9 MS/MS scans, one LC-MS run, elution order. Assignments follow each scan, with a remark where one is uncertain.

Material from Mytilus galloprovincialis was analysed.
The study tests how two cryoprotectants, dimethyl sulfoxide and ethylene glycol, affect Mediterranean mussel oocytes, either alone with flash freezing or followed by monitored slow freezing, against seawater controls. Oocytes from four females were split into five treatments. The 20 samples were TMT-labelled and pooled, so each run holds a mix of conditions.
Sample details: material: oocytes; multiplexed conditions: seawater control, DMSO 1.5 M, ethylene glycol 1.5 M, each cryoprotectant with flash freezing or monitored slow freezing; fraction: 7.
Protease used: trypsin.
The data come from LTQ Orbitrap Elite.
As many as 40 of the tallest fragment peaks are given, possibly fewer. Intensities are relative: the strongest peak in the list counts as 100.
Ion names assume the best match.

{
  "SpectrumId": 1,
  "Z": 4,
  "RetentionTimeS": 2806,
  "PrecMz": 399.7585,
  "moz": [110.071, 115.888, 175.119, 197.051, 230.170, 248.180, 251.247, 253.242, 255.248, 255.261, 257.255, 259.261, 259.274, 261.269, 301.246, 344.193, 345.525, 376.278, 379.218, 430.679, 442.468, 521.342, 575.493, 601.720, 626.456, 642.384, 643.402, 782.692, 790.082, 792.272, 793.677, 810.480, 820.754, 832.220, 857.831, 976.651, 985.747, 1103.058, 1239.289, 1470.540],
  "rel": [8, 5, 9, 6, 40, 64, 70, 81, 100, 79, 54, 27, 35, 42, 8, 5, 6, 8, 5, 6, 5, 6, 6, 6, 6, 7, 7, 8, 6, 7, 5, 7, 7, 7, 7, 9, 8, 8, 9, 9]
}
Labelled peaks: none
First choice: unidentified

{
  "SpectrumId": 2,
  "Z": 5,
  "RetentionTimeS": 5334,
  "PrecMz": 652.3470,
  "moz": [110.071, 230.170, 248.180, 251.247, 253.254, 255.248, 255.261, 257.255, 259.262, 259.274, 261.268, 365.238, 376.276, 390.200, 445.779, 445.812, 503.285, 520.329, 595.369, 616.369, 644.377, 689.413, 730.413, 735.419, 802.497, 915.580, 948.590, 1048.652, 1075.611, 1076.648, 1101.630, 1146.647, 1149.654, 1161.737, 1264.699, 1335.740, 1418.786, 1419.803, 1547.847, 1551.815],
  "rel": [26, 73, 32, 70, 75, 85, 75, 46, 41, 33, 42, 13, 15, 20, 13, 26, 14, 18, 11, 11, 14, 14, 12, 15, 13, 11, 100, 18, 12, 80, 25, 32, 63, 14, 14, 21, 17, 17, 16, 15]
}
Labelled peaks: none
First choice: no reliable match

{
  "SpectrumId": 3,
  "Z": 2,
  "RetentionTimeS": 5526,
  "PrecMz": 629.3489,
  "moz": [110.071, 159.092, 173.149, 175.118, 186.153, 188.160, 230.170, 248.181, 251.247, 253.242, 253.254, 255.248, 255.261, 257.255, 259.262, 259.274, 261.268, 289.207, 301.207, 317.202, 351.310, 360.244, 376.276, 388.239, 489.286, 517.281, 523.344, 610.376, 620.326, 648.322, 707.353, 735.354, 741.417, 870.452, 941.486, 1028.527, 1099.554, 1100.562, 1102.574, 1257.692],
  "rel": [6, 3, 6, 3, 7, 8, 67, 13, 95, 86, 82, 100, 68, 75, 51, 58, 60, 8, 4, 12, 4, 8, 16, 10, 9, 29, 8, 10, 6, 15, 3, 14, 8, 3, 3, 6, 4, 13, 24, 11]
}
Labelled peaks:
whole tag 230.170
a1 289.207
b1 317.202
a2 360.244
y1 376.276
b2 388.239
a3 489.286
b3 517.281
y2 523.344
y3 610.376
a4 620.326
b4 648.322
b5 735.354
y4 741.417
y5 870.452
prec 1257.692
First choice: (+229.16)-SAEMSFK(+229.16)
Conf.: 90%
Runners-up: -
Precursor mass error: -0.6 ppm; Backbone bonds with an ion: 6 of 6; Residues whose order the peaks leave open: none

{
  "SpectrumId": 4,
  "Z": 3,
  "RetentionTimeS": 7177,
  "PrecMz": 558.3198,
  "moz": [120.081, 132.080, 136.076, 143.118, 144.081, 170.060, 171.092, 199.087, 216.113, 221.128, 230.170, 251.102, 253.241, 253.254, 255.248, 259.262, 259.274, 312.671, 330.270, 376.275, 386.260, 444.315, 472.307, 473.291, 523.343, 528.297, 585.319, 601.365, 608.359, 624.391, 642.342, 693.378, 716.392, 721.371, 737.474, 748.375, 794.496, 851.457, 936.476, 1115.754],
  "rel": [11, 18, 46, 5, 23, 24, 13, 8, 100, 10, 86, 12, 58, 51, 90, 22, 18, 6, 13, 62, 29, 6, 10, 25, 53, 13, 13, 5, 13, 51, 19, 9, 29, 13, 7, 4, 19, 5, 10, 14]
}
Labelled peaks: none
First choice: not identified

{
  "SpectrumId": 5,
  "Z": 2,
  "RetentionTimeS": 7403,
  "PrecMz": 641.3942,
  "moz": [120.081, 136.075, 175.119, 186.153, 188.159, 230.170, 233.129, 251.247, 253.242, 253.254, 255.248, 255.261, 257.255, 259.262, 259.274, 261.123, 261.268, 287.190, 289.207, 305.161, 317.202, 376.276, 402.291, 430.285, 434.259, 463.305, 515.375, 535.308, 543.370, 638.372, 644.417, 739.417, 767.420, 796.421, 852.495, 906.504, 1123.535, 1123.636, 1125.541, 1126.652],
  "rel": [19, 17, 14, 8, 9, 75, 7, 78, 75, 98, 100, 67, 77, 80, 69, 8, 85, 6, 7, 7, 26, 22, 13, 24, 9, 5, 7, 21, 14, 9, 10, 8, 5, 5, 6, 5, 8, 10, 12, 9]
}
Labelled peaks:
F immonium 120.081
whole tag 230.170
a1 289.207
b1 317.202
y1 376.276
a2 402.291
b2 430.285
a3 515.375
b3 543.370
y3 638.372
b4 644.417
y4 739.417
y5 852.495
b6 906.504
First choice: (+229.16)-SLITFDK(+229.16)
Conf.: 70%
Runners-up: -

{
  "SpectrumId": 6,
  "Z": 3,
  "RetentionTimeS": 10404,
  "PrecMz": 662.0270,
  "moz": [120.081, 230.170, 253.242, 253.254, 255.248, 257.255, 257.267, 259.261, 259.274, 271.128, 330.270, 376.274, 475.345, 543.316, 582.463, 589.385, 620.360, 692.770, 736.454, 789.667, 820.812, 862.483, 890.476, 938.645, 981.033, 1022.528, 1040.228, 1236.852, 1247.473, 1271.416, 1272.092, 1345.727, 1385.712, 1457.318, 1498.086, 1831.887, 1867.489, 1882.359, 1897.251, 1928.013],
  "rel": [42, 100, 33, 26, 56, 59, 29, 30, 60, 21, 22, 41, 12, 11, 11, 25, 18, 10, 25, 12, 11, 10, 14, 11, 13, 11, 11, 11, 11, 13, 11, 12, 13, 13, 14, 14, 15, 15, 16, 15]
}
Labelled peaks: none
First choice: unidentified

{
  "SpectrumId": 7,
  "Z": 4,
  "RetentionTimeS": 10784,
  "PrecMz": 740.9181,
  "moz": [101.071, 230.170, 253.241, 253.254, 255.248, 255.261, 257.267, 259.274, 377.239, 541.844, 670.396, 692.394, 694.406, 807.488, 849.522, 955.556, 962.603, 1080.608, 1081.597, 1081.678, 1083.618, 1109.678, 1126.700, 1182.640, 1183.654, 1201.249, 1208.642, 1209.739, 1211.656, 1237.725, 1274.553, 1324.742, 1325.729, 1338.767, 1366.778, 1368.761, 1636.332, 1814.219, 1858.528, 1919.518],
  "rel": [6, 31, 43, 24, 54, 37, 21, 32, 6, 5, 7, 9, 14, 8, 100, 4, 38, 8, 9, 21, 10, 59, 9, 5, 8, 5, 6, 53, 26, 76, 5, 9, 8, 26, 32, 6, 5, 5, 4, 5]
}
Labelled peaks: none
First choice: unassigned

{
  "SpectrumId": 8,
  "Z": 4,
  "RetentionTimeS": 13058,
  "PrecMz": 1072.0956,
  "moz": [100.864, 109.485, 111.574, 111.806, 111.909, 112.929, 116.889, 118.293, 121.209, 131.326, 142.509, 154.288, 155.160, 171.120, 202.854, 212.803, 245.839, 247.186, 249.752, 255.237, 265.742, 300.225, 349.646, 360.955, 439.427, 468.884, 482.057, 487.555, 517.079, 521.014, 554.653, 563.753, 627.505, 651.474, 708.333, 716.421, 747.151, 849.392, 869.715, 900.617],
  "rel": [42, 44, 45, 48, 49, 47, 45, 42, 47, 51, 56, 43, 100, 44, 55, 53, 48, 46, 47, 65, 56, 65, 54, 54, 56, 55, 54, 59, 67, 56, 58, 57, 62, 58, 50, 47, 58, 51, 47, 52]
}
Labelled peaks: none
First choice: no reliable match

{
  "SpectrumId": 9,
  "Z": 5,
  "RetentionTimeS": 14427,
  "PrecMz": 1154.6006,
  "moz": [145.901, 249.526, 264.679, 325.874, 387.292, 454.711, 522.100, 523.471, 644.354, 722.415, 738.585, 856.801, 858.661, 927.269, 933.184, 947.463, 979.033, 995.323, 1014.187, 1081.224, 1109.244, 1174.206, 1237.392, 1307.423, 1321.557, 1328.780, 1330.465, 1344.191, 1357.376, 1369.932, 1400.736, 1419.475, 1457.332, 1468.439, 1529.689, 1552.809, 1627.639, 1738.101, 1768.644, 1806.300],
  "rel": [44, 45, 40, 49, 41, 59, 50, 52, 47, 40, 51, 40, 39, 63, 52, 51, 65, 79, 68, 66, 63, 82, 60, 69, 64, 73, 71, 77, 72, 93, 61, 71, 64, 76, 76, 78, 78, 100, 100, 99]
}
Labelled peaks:
y17^2 1344.191
First choice: (+42.01)-ALSK(+229.16)PQLGIQSPIQC(+57.02)QLC(+57.02)EQSSK(+229.16)ISWK(+229.16)C(+57.02)LEC(+57.02)DLLMC(+57.02)NVC(+57.02)K(+229.16)
Conf.: 60%
Runners-up: -